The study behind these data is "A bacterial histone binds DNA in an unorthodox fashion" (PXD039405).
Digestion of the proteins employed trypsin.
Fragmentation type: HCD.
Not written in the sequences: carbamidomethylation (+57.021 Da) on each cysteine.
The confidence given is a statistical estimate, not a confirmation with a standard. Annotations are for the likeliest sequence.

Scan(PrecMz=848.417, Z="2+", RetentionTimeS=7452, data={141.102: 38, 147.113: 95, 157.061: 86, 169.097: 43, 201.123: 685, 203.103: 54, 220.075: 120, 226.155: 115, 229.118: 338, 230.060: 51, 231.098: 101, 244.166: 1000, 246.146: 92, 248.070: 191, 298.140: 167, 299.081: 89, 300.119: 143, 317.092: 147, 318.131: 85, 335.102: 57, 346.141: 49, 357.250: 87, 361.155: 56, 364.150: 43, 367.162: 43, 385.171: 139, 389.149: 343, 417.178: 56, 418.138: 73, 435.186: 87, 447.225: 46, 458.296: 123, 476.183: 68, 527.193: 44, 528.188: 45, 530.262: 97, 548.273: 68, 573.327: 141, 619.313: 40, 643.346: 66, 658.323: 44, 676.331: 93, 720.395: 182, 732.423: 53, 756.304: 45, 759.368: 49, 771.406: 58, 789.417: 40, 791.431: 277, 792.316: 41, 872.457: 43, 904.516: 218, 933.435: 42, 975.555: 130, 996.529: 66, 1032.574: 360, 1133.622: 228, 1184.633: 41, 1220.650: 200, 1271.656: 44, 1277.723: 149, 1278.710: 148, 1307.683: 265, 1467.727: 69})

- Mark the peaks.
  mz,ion
147.113,y1
244.166,y2
357.250,y3
458.296,y4
573.327,y5
720.395,y6
791.431,y7
904.516,y8
975.555,y9
1032.574,y10
1133.622,y11
1220.650,y12
1307.683,y13
1467.727,y14
229.118,b2
389.149,b3
476.183,b4
792.316,b8
226.155,y2-H2O
201.123,a2
361.155,a3
220.075,int(CS-CO)
230.060,int(CS-H2O)
248.070,int(CS)
317.092,int(CSS-H2O)
335.102,int(CSS)
346.141,int(FDT-H2O)
364.150,int(FDT)
435.186,int(AFDT)
447.225,int(LAFD)

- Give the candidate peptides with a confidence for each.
  DICSSTGALAFDTIPK
How sure: 99%

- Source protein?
  Dihydrolipoyl dehydrogenase (AZI87_10350, A0A162H3A7, Bdellovibrio bacteriovorus), residues 160 to 175 (shared; other genes: 2).

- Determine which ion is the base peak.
  The ion y2 accounts for m/z 244.166: the last 2 residues (PK), charge 1+.